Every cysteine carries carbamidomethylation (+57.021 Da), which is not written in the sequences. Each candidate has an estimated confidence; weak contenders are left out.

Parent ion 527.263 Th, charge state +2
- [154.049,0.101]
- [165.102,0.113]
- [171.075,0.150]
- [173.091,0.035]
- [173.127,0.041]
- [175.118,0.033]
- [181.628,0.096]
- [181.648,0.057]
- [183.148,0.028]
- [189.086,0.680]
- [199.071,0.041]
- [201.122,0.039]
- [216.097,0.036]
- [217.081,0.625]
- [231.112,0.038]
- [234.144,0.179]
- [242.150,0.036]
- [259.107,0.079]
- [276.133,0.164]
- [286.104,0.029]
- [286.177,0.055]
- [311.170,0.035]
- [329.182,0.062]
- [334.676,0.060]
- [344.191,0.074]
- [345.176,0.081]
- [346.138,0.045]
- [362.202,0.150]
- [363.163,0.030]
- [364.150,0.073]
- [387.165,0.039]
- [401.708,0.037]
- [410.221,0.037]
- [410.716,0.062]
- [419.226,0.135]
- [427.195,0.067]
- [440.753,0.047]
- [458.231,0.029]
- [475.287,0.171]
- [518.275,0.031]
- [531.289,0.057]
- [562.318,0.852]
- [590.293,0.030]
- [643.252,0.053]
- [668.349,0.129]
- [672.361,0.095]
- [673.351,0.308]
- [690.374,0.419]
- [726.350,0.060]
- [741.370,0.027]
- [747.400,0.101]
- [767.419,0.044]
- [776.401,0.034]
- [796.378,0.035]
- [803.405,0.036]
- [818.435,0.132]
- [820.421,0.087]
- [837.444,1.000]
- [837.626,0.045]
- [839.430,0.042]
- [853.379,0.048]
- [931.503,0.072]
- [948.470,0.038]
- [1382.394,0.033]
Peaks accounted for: 234.144 y2 | 362.202 y3 | 475.287 y4 | 562.318 y5 | 690.374 y6 | 837.444 y7 | 419.226 y7++ | 217.081 b2 | 364.150 b3 | 344.191 y3-H2O | 345.176 y3-NH3 | 672.361 y6-H2O | 673.351 y6-NH3 | 820.421 y7-NH3 | 410.221 y7-H2O++ | 410.716 y7-NH3++ | 948.470 y8-H2O | 199.071 b2-H2O | 346.138 b3-H2O | 189.086 a2 | 173.127 internal SL-CO | 201.122 internal SL | 216.097 internal QS | 242.150 internal LQ | 276.133 internal FQ | 311.170 internal QSL-H2O | 329.182 internal QSL | 363.163 internal FQS
Possible sequences:
* SEFQSLQSK 99%
Mods: none
Bond coverage: 6 of 8
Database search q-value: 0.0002
Taxon: Saccharomyces cerevisiae

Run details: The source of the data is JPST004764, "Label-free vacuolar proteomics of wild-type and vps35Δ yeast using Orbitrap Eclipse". Sample origin: Saccharomyces cerevisiae. The study asks which proteins, especially retromer cargoes, accumulate in the vacuole when the retromer subunit Vps35 is missing. Vacuoles were isolated from wild-type and vps35 deletion budding yeast grown to stationary phase and compared by label-free proteomics. Conditions of this sample: strain: BY4741; material: isolated vacuoles; genotype: vps35 deletion; time: stationary phase. Cleavage enzyme: trypsin. Tandem mass spectra were obtained on Orbitrap Eclipse by means of HCD fragmentation.